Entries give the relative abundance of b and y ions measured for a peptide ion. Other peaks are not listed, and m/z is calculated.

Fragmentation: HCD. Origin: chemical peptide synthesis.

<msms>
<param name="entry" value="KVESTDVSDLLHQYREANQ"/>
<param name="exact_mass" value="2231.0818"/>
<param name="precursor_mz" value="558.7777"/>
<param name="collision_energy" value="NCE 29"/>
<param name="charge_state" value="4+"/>
<mz>147.076 228.171 261.119 330.664 357.213 380.198 423.714 444.245 481.227 523.244 539.270 545.293 579.786 617.300 634.318 636.328 657.997 660.320 662.841 693.842 696.012 737.358 759.388 780.363 786.892 844.405 846.420 908.422 961.447 1045.481</mz>
<intensity>30.40 3.83 3.86 1.59 9.15 0.83 2.58 4.31 1.13 14.95 0.69 9.08 7.23 3.30 3.98 8.68 2.10 100.00 1.44 20.78 18.97 81.54 12.12 6.48 10.55 3.97 1.63 7.61 2.69 5.20</intensity>
<assignment>"y1" "b2" "y2" "b6^2" "b3" "b7^2" "b8^2" "b4" "b9^2" "y8^2" "b14^3" "b5" "y9^2" "y5" "b16^3" "y10^2" "b17^3" "b6" "b12^2" "y11^2" "b18^3" "y12^2" "b7" "y6" "y13^2" "y14^2" "b8" "y7" "b9" "y8"</assignment>
</msms>

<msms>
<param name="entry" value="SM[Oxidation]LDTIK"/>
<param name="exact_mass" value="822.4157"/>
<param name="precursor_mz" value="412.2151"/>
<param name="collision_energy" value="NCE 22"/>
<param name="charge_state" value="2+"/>
<mz>147.113 235.075 260.197 295.181 348.159 361.245 368.699 463.186 476.271 564.233 589.356 677.317 736.391</mz>
<intensity>12.41 29.47 2.70 0.21 3.82 7.92 13.67 3.00 17.31 2.59 100.00 0.95 6.16</intensity>
<assignment>"y1" "b2" "y2" "y5^2" "b3" "y3" "y6^2" "b4" "y4" "b5" "y5" "b6" "y6"</assignment>
</msms>

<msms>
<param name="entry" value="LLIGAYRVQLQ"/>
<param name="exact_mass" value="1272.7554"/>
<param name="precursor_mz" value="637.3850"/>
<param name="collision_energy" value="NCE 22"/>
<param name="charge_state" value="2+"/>
<mz>147.076 227.175 260.160 340.259 388.219 397.281 439.248 467.759 468.318 487.287 507.808 524.301 564.350 580.843 631.381 643.389 787.482 806.452 877.489 886.551 934.510 1014.609 1047.595 1127.693 1160.679</mz>
<intensity>30.40 92.38 40.31 21.52 7.56 5.73 0.92 1.36 12.76 4.51 14.97 86.67 17.25 8.07 3.65 12.24 7.18 32.57 15.00 14.20 100.00 40.55 61.43 28.59 2.26</intensity>
<assignment>"y1" "b2" "y2" "b3" "y3" "b4" "y7^2" "y8^2" "b5" "y4" "b9^2" "y9^2" "b10^2" "y10^2" "b6" "y5" "b7" "y6" "y7" "b8" "y8" "b9" "y9" "b10" "y10"</assignment>
</msms>

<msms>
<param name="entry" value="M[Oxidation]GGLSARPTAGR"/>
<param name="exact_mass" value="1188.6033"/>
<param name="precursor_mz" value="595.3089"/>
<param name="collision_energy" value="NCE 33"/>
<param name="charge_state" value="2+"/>
<mz>175.119 205.064 232.140 262.086 303.178 364.712 375.170 408.228 464.770 501.278 521.791 689.340 887.440 1015.499</mz>
<intensity>54.25 39.70 7.14 29.81 10.03 9.47 9.52 5.65 5.01 100.00 34.40 23.07 4.97 15.87</intensity>
<assignment>"y1" "b2" "y2" "b3" "y3" "y7^2" "b4" "y8^2" "y9^2" "y5" "y11^2" "b7" "b9" "b11"</assignment>
</msms>

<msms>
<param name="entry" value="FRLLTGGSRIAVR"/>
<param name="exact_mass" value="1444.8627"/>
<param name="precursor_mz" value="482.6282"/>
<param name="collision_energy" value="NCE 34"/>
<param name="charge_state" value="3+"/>
<mz>175.119 229.658 274.187 304.177 307.708 316.200 344.711 345.224 351.224 373.221 379.735 408.246 417.261 458.309 458.770 494.788 515.312 530.345 551.330 571.854 586.849 631.393 636.383 688.414 745.436 815.485 832.468</mz>
<intensity>54.00 1.83 5.64 15.11 1.76 1.98 1.62 25.49 1.91 0.93 2.17 11.87 7.21 32.98 27.54 24.62 39.38 14.09 6.85 100.00 32.52 5.15 28.76 3.91 6.07 0.91 2.66</intensity>
<assignment>"y1" "y4^2" "y2" "b2" "y5^2" "b5^2" "b6^2" "y3" "y6^2" "b7^2" "y7^2" "y8^2" "b3" "y4" "y9^2" "b9^2" "y10^2" "b4" "b10^2" "y11^2" "b11^2" "b5" "b12^2" "b6" "b7" "y8" "b8"</assignment>
</msms>

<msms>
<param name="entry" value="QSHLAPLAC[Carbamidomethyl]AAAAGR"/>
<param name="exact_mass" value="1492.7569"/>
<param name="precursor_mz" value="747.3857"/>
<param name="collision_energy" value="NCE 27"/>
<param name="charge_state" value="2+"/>
<mz>232.140 303.178 353.157 466.241 479.250 516.289 537.278 634.331 639.840 676.320 683.356 860.441 957.493 1028.531 1141.615 1278.674</mz>
<intensity>1.41 1.00 14.94 18.60 1.27 1.41 40.23 1.50 31.32 4.43 7.81 2.46 100.00 50.44 17.59 3.09</intensity>
<assignment>"y2" "y3" "b3" "b4" "y10^2" "y6" "b5" "b6" "y13^2" "y7" "y14^2" "y9" "y10" "y11" "y12" "y13"</assignment>
</msms>

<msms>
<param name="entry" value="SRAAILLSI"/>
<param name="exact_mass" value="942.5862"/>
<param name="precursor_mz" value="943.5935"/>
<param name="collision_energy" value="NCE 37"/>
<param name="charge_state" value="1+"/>
<mz>219.134 244.140 315.178 386.215 499.299 612.383 725.467 812.499</mz>
<intensity>52.88 75.20 39.38 96.09 85.45 100.00 58.40 59.42</intensity>
<assignment>"y2" "b2" "b3" "b4" "b5" "b6" "b7" "b8"</assignment>
</msms>

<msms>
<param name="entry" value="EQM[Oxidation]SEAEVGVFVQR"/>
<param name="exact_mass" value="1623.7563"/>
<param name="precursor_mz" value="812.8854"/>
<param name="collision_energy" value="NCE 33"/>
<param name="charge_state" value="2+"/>
<mz>175.119 258.108 303.178 402.246 405.144 492.176 549.314 621.218 648.383 692.256 705.404 804.473 821.298 920.367 933.515 1004.552 1133.595 1220.627 1367.662</mz>
<intensity>22.17 20.19 21.02 18.97 8.35 2.28 50.78 1.91 11.21 2.12 100.00 55.47 1.45 1.14 49.39 75.63 23.01 44.65 8.17</intensity>
<assignment>"y1" "b2" "y2" "y3" "b3" "b4" "y4" "b5" "y5" "b6" "y6" "y7" "b7" "b8" "y8" "y9" "y10" "y11" "y12"</assignment>
</msms>

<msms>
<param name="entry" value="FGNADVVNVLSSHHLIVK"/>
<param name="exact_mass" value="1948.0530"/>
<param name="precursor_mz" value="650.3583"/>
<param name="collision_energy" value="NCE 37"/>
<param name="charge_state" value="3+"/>
<mz>147.113 205.097 246.181 319.140 359.265 373.737 390.177 417.253 460.769 472.349 505.204 517.311 566.846 604.273 609.408 623.867 673.401 703.341 722.935 746.467 780.449 815.967 817.384 833.499 901.500 901.981 920.531 1033.615 1132.684 1246.727 1345.795</mz>
<intensity>60.79 100.00 64.01 85.16 29.20 3.31 17.41 5.24 11.48 27.56 15.38 16.25 11.39 7.20 48.71 24.06 14.92 4.34 5.17 21.63 6.48 3.26 5.44 23.93 5.68 2.54 82.18 75.10 22.00 42.75 19.37</intensity>
<assignment>"y1" "b2" "y2" "b3" "y3" "y6^2" "b4" "y7^2" "y8^2" "y4" "b5" "y9^2" "y10^2" "b6" "y5" "y11^2" "y12^2" "b7" "y13^2" "y6" "y14^2" "y15^2" "b8" "y7" "y17^2" "b17^2" "y8" "y9" "y10" "y11" "y12"</assignment>
</msms>

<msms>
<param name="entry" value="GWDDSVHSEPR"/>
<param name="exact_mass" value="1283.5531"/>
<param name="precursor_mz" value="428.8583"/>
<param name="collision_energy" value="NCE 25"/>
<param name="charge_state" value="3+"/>
<mz>175.119 244.108 272.172 313.156 359.135 362.690 401.214 406.206 463.720 488.246 521.233 625.305 811.406</mz>
<intensity>3.78 20.52 15.12 10.20 0.53 1.77 1.99 5.83 11.82 8.65 100.00 10.87 0.69</intensity>
<assignment>"y1" "b2" "y2" "y5^2" "b3" "y6^2" "y3" "y7^2" "y8^2" "y4" "y9^2" "y5" "y7"</assignment>
</msms>

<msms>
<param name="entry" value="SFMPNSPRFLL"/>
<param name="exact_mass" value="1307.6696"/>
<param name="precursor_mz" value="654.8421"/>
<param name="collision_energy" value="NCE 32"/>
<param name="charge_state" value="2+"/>
<mz>132.102 235.108 245.186 366.148 472.272 537.792 548.355 645.408 732.440 846.483 943.536 1074.576</mz>
<intensity>3.71 40.50 1.26 2.28 36.08 8.98 0.75 11.21 12.59 15.28 100.00 9.61</intensity>
<assignment>"y1" "b2" "y2" "b3" "y8^2" "y9^2" "y4" "y5" "y6" "y7" "y8" "y9"</assignment>
</msms>

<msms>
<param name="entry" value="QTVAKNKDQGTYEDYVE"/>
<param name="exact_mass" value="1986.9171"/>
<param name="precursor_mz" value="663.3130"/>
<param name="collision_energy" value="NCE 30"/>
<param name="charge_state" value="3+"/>
<mz>148.060 230.114 247.129 329.182 400.219 667.839 732.360 789.873 871.405 885.479 920.939</mz>
<intensity>100.00 16.50 37.30 6.82 3.75 2.81 4.17 79.30 25.29 3.26 4.23</intensity>
<assignment>"y1" "b2" "y2" "b3" "b4" "b12^2" "b13^2" "b14^2" "b15^2" "b8" "b16^2"</assignment>
</msms>

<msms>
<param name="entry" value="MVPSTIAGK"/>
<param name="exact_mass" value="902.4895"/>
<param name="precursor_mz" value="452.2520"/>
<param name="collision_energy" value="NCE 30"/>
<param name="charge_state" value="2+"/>
<mz>147.113 204.134 231.116 275.171 337.198 388.255 489.303 576.335 673.388</mz>
<intensity>9.43 6.06 18.97 16.64 94.78 7.09 12.10 29.52 100.00</intensity>
<assignment>"y1" "y2" "b2" "y3" "y7^2" "y4" "y5" "y6" "y7"</assignment>
</msms>

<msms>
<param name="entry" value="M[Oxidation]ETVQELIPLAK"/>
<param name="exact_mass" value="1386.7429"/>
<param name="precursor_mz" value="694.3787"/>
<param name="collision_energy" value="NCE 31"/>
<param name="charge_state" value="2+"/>
<mz>147.113 218.150 277.085 331.234 378.133 428.287 456.282 477.201 505.816 541.371 605.260 654.455 734.303 783.497 847.387 911.556 960.471 1010.624 1057.523 1111.672 1240.715</mz>
<intensity>4.13 13.46 28.61 3.19 14.88 100.00 1.71 2.54 0.31 10.64 2.07 7.66 3.42 12.52 4.68 20.08 1.76 12.54 0.39 13.02 1.76</intensity>
<assignment>"y1" "y2" "b2" "y3" "b3" "y4" "y8^2" "b4" "y9^2" "y5" "b5" "y6" "b6" "y7" "b7" "y8" "b8" "y9" "b9" "y10" "y11"</assignment>
</msms>